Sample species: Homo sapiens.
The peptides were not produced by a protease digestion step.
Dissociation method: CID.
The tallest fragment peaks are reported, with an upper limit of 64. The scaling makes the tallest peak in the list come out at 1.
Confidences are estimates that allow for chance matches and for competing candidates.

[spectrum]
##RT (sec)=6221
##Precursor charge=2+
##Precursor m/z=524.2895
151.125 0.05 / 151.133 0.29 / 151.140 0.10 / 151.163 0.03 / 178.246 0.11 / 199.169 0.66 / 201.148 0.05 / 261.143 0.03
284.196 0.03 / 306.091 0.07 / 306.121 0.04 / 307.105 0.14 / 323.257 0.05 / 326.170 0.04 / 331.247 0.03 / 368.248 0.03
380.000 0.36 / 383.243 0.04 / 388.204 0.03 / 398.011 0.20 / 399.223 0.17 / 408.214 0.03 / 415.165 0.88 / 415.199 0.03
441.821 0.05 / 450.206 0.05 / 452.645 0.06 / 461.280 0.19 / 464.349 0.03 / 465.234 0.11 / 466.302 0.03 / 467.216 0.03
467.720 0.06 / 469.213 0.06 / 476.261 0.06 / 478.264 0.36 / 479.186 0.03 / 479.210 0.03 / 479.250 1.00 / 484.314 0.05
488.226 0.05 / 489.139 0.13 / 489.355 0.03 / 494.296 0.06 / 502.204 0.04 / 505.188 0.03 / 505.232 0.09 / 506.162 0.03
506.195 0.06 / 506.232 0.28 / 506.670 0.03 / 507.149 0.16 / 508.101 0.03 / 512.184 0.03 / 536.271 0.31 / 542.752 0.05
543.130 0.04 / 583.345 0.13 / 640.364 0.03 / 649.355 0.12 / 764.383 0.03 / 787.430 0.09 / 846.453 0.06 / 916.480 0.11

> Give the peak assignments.
261.143 = y2, 284.196 = b3, 399.223 = b4, 408.214 = y3, 465.234 = y4, 494.296 = b5-H2O, 536.271 = y5, 583.345 = b6, 640.364 = b7, 649.355 = y6, 764.383 = y7, 787.430 = b8, 916.480 = b9

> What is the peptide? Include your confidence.
GILDIAGFEI
Posterior probability: 0.99

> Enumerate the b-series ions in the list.
b3, b4, b6, b7, b8 and b9.

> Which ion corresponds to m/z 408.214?
At m/z 408.214: y3, corresponding to the last 3 residues (FEI), charge 1+.